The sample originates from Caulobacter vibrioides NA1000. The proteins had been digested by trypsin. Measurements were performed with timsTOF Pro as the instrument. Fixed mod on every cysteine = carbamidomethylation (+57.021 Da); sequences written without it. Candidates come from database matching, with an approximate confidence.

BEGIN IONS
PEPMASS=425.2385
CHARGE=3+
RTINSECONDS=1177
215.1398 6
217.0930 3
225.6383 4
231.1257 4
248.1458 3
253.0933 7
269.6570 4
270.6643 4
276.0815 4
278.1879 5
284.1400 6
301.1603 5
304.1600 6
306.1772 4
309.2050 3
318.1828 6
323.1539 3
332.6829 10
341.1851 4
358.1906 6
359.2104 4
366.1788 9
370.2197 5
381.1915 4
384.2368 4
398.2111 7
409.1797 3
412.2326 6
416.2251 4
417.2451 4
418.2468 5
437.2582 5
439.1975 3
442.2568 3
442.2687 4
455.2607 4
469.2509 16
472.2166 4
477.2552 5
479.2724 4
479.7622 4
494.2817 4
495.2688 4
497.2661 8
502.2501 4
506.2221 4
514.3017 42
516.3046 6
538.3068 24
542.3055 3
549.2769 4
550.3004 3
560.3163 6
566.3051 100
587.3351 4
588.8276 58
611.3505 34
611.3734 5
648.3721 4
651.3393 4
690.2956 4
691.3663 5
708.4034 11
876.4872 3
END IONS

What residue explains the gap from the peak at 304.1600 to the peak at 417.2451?
Taking the difference yields 113.0851, in agreement with leucine or isoleucine (L/I), residue mass 113.0841.

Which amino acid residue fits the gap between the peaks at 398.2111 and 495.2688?
Difference 97.0577, in line with proline (P) (residue mass 97.0528).

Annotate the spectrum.
y2 304.1600, y3 417.2451, y4 514.3017, y5 611.3505, y5^2 306.1772, y6 708.4034, y8 876.4872, y10^2 560.3163, y11^2 588.8276, b4 398.2111, b5 495.2688, b6 566.3051, b11^2 550.3004, y4-NH3 497.2661, y6-NH3 691.3663, b4-NH3 381.1915, b5-H2O 477.2552, b6-NH3 549.2769, a4 370.2197, a6 538.3068, GSR internal 301.1603, SRPA internal 412.2326

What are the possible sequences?
1) PGSRPAPPPIER | firm